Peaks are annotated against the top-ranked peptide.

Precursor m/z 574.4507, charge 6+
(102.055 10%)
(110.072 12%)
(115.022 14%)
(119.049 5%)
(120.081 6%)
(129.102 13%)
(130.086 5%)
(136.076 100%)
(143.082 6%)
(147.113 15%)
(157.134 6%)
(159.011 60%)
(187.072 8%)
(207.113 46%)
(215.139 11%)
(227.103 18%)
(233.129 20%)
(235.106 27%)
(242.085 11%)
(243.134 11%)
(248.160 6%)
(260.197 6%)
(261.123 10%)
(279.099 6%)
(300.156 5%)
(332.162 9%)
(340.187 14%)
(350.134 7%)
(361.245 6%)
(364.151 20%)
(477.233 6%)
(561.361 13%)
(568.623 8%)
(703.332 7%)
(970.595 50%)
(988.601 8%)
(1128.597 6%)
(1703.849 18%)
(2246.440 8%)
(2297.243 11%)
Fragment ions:
- 147.11: y1
- 248.16: y2
- 1703.85: y14
- 568.62: y14+++
- 235.11: b2
- 364.15: b3
- 477.23: b4
- 703.33: b6
- 129.10: y1-H2O
- 130.09: y1-NH3
- 207.11: a2
- 187.07: int(DA)
- 215.14: int(TI)
- 227.10: int(PE)
- 233.13: int(PY-CO)
- 243.13: int(EL)
- 261.12: int(PY)
- 279.10: int(YD)
- 300.16: int(DAL)
- 332.16: int(PYA)
- 340.19: int(ELP)
- 350.13: int(AYD)
- 102.06: E immonium
- 110.07: H immonium
- 136.08: Y immonium
Candidate peptides:
  AYELPELPYAYDALEPHIDKETM(+15.99)TIHHTK (90%)
Error: +0.2 ppm; Backbone bonds with an ion: 7 of 28; Measured neutral mass: 3440.661 Da

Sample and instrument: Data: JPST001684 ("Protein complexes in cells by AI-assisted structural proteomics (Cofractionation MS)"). In terms of species, the sample is from Bacillus subtilis subsp. subtilis str. 168. Recorded for this sample: strain: 168. Protease for the digest: trypsin. What were the spectra measured on? Q Exactive.